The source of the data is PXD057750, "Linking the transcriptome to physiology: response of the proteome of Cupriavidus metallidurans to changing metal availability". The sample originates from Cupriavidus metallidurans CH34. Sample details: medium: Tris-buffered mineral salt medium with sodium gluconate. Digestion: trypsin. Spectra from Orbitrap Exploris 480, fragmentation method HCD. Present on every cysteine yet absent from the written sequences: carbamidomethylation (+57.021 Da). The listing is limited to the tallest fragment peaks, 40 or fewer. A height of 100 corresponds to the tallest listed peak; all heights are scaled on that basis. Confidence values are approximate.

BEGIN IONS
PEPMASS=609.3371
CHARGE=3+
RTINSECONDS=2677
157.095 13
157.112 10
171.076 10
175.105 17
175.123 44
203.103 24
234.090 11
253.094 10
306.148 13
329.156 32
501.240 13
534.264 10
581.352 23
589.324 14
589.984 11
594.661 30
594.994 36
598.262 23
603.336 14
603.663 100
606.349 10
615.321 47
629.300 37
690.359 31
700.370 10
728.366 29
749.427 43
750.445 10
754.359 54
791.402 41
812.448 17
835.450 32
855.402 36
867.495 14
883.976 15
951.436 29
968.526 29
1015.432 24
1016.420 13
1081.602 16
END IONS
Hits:
#1 RGDATQVLTLRPNQTR [fairly high]
Mods: none | Error: -1.3 ppm | Intensity explained: 43% | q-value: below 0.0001 | From protein: Probable periplasmic serine endoprotease DegP-like (mucD, Q1LKM7) | Precursor neutral mass: 1824.989 Da
Marked peaks:
b6-H2O^2+	306.148
b3	329.156
b5	501.240
precursor-H2O^3+	603.336
precursor-NH3^3+	603.663
b11^2+	606.349
y5	615.321
b6	629.300
a7	700.370
b7	728.366
y13^2+	749.427
y15^2+	835.450
y8-NH3	968.526
y9-NH3	1081.602
Probable co-eluting peptide: TTCTGVEM[Oxidation]FR (2+, m/z 609.27): b2 203.103, y4 598.262, y6 754.359, y7 855.402, y8 1015.432